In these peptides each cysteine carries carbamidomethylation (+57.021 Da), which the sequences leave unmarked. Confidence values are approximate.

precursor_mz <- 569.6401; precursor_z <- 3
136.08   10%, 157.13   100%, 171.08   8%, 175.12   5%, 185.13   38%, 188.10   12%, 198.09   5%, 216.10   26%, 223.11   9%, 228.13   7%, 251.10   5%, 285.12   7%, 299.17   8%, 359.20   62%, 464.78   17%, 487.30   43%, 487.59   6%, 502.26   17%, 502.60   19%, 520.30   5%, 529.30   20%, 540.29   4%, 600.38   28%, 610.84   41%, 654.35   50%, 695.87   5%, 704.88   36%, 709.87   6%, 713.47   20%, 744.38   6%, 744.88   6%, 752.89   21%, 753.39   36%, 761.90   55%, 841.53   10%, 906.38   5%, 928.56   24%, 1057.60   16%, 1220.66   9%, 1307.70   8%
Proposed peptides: {"ALNTSYQ[Deamidated]SQLIKPSR": "secure, 99%"}
Modified residues: deamidation on Q7
Molecular formula: C74H123N21O25
Monoisotopic mass: 1705.8999 Da
Precursor mass error: -0.8 ppm
Matched intensity: 90%
Protein's organism: Homo sapiens
Order not fixed by the main ion series: A1-L2, P13-S14
Ion assignments: 157.13 (a2), 359.20 (y3), 761.90 (y13++), 654.35 (y11++), 487.30 (y4), 610.84 (y10++), 185.13 (b2), 704.88 (y12++), 753.39 (y13-NH3++), 600.38 (y5), 216.10 (internal NT), 928.56 (y8), 752.89 (y13-H2O++), 529.30 (y9++), 713.47 (y6), 464.78 (y8++), 1057.60 (y9), 188.10 (internal NT-CO), 136.08 (imm. Y), 841.53 (y7), 223.11 (internal SY-CO), 1220.66 (y10), 299.17 (b3), 1307.70 (y11), 228.13 (internal LN), 695.87 (y12-H2O++), 198.09 (internal NT-H2O), 175.12 (y1), 520.30 (y9-H2O++), 251.10 (internal SY)

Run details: The analysed material came from Homo sapiens. The sample was digested using trypsin. For these spectra the fragmentation method was HCD.